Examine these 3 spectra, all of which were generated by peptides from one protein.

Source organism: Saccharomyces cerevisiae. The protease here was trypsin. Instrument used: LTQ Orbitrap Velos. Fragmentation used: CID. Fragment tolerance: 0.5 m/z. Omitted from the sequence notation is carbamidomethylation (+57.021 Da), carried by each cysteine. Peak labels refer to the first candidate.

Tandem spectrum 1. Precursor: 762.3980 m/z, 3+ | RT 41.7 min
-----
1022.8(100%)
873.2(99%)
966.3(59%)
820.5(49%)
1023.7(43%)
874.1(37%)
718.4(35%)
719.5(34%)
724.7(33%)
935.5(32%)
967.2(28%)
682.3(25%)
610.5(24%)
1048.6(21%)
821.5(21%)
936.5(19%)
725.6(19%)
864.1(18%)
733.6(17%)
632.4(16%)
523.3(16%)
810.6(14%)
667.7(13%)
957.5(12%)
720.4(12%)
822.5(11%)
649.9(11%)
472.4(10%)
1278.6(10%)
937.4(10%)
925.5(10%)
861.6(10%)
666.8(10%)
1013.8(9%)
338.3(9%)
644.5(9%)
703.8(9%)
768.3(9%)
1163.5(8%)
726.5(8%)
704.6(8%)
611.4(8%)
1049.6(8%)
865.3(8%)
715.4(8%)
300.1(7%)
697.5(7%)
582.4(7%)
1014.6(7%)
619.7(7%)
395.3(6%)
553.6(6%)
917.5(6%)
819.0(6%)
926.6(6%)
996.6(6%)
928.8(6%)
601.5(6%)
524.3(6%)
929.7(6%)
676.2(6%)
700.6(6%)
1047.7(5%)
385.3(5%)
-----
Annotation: 1022.8: y18++ | 873.2: y15++ | 966.3: y17++ | 820.5: y7 | 935.5: y8 | 682.3: y18+++ | 610.5: b11-H2O++ | 1048.6: y9 | 821.5: y7 isotope | 936.5: y8 isotope | 864.1: y15-H2O++ | 733.6: b13++ | 632.4: y5 | 523.3: b5-H2O or b14+++ | 472.4: y4 | 1278.6: y11 | 861.6: b8-H2O | 666.8: b18+++ or b12-H2O++ | 1013.8: y18-H2O++ | 338.3: b3-NH3 | 644.5: y17+++ | 703.8: y12++ | 768.3: y13++ | 1163.5: y10 | 1049.6: y9 isotope | 395.3: b4-NH3 | 917.5: y8-H2O | 385.3: y3
Peptide: QILGEPIKKDDLDTSCSPIR
Confidence: 99%

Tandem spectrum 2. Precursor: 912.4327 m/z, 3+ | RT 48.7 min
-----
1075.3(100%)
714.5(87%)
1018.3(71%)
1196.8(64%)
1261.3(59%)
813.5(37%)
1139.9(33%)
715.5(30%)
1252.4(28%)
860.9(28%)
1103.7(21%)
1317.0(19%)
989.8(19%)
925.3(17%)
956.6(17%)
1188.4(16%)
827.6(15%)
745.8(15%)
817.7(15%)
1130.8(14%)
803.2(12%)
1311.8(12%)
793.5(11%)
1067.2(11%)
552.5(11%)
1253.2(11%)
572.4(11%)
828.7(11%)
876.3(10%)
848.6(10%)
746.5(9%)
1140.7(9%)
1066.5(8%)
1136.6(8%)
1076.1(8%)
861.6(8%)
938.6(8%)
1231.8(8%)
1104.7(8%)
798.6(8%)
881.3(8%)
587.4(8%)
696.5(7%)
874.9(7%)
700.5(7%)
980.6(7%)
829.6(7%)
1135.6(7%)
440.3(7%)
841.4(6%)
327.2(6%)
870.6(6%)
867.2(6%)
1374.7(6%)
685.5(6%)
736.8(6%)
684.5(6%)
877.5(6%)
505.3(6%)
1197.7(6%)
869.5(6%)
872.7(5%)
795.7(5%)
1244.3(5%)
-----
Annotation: 1075.3: y18++ | 714.5: y6 | 1018.3: y17++ | 1196.8: y20++ | 1261.3: y21++ | 1139.9: y19++ | 715.5: y6 isotope | 860.9: y14++ | 1103.7: y9 | 989.8: y16++ | 925.3: y15++ | 956.6: y8 | 827.6: y7 | 817.7: y13++ | 1130.8: y19-H2O++ | 1311.8: y22++ | 552.5: y9++ | 938.6: y8-H2O | 1231.8: y10 | 1104.7: y9 isotope | 587.4: b5 | 874.9: y22+++ | 980.6: y16-H2O++ | 440.3: b4-H2O | 841.4: y21+++
Peptide: LTENENGEQSCELQFEIPNDIKK
Confidence: 99%

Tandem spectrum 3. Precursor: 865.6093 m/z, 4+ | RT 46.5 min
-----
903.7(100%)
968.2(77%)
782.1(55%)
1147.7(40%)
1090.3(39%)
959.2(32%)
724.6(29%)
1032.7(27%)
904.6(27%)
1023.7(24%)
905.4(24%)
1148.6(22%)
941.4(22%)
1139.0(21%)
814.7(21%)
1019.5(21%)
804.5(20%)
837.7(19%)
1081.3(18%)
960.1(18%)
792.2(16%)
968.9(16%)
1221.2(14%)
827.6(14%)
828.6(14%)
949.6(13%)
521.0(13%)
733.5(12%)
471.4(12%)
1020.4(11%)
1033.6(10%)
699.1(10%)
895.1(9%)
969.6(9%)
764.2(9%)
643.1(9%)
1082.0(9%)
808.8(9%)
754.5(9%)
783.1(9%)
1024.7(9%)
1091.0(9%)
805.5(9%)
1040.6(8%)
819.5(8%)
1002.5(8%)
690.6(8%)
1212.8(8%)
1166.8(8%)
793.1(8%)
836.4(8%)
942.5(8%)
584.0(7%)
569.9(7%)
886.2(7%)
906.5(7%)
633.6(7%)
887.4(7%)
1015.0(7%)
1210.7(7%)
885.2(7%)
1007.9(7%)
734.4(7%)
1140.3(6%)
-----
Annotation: 903.7: y15++ | 968.2: y16++ | 782.1: y13++ | 1147.7: y19++ | 1090.3: y18++ | 724.6: y12++ | 1032.7: y17++ | 814.7: y20+++ | 1019.5: b9 | 804.5: y7 | 1221.2: y20++ | 949.6: b16++ | 521.0: y9++ | 733.5: y6 | 471.4: y8++ | 1020.4: b9 isotope | 699.1: b12++ | 805.5: y7 isotope | 1040.6: y9 | 1210.7: b20++ | 734.4: y6 isotope
Peptide: AM[Oxidation]GDHTYLNFDDEENEDYEDVHAENTTLR
Confidence: 98%

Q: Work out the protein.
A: Phospholipid-transporting ATPase accessory subunit CDC50 (CDC50, P25656).

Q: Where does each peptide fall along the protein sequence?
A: LTENENGEQSCELQFEIPNDIKK (113-135), QILGEPIKKDDLDTSCSPIR (161-180), AMGDHTYLNFDDEENEDYEDVHAENTTLR (360-388).

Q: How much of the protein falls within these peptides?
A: 18%, that is 72 of 391 residues.